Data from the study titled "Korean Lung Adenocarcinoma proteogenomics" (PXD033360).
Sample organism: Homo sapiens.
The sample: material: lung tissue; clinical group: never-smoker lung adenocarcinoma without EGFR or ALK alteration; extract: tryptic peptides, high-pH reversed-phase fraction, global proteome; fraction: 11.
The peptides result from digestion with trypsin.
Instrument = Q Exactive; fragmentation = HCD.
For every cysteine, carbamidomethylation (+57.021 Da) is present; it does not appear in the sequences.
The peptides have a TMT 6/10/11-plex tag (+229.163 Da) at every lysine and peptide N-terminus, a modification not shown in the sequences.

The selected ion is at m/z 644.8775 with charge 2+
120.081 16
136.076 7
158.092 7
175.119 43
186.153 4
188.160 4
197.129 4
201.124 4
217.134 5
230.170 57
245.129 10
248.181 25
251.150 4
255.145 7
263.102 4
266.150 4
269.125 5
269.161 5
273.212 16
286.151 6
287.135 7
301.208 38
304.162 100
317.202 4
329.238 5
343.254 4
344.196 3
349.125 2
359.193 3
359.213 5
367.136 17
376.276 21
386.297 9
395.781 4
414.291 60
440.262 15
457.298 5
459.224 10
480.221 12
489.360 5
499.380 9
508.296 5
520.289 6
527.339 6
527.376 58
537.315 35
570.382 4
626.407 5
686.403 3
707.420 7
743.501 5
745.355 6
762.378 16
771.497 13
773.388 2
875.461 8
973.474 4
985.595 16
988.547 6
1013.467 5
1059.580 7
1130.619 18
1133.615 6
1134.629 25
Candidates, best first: {"ALLPFVDER": "high"}
Modified residues: only the fixed ones
Monoisotopic mass: 1287.7390 Da
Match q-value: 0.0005
From protein: 5'-3' exoribonuclease 2 (XRN2, Q9H0D6)
Position in protein: 648-656
Protein's organism: Homo sapiens
Precursor neutral mass: 1287.740 Da
Cleavage: one end was not made by the enzyme
Residues whose order the peaks leave open: P4-F5, V6-D7
Assigned peaks:
120.081 16 Imm-F
136.076 7 ?
158.092 7 y1-NH3
175.119 43 y1
186.153 4 ?
188.160 4 ?
197.129 4 ?
201.124 4 ?
217.134 5 PF-CO internal
230.170 57 cleaved tag
245.129 10 PF internal
248.181 25 ?
251.150 4 ?
255.145 7 ?
263.102 4 ?
266.150 4 ?
269.125 5 ?
269.161 5 ?
273.212 16 a1
286.151 6 y2-H2O
287.135 7 y2-NH3
301.208 38 b1
304.162 100 y2
317.202 4 ?
329.238 5 ?
343.254 4 ?
344.196 3 PFV internal
349.125 2 ?
359.193 3 ?
359.213 5 ?
367.136 17 ?
376.276 21 ?
386.297 9 a2
395.781 4 ?
414.291 60 b2
440.262 15 ?
457.298 5 ?
459.224 10 PFVD internal
480.221 12 ?
489.360 5 ?
499.380 9 a3
508.296 5 ?
520.289 6 ?
527.339 6 ?
527.376 58 b3
537.315 35 ?
570.382 4 ?
626.407 5 ?
686.403 3 ?
707.420 7 ?
743.501 5 a5
745.355 6 y6-NH3
762.378 16 y6
771.497 13 b5
773.388 2 ?
875.461 8 y7
973.474 4 ?
985.595 16 b7
988.547 6 y8
1013.467 5 ?
1059.580 7 ?
1130.619 18 ?
1133.615 6 ?
1134.629 25 ?